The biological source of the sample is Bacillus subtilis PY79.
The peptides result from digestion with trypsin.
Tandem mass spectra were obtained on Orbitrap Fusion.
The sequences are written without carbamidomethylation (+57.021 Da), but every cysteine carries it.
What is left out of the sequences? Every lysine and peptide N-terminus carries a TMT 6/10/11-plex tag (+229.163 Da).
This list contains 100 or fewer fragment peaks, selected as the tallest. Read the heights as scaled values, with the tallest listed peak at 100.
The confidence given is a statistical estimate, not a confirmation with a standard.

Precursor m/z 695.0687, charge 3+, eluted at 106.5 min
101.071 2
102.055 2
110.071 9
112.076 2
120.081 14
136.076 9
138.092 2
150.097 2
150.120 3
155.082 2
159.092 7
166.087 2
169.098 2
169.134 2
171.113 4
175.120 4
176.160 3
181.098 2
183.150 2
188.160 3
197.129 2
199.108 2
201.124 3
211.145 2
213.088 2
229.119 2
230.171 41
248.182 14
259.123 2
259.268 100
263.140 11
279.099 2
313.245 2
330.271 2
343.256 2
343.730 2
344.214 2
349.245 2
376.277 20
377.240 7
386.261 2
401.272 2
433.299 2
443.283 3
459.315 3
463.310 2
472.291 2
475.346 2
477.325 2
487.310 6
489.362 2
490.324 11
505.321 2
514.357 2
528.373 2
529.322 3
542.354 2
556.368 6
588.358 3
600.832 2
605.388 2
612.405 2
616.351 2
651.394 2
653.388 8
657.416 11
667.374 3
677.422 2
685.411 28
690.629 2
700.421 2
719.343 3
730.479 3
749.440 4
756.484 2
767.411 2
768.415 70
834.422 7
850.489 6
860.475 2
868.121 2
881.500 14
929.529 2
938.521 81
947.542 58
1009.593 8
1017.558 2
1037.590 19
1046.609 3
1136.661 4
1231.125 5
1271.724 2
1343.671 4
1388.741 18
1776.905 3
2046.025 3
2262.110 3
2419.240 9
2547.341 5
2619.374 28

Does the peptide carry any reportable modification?
No, nothing to report.

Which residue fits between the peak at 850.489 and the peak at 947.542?
The step is 97.053; proline (P) has residue mass 97.053 and matches it.

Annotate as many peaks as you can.
| m/z | ion |
|---|---|
| 102.055 | immonium E |
| 120.081 | immonium F |
| 136.076 | immonium Y |
| 166.087 | y1 |
| 169.134 | int(VP-CO) |
| 171.113 | int(IG) |
| 181.098 | int(PT-H2O) |
| 197.129 | int(VP) |
| 199.108 | int(PT) |
| 201.124 | int(DI-CO) |
| 229.119 | int(DI) |
| 230.171 | tag ion |
| 263.140 | y2 |
| 279.099 | int(YD) |
| 349.245 | a1 |
| 377.240 | b1 |
| 459.315 | int(TK) |
| 487.310 | int(KE) |
| 490.324 | b2 |
| 556.368 | int(PTK) |
| 588.358 | int(TKE) |
| 653.388 | b3 |
| 685.411 | int(PTKE) |
| 749.440 | y4 |
| 768.415 | b4 |
| 850.489 | y5 |
| 881.500 | b5 |
| 929.529 | y6-H2O |
| 938.521 | b6 |
| 947.542 | y6 |
| 1009.593 | a7 |
| 1037.590 | b7 |
| 1046.609 | y7 |
| 1136.661 | b8 |

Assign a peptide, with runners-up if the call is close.
FLYDIGVVPTKEPF
Match confidence: 0.99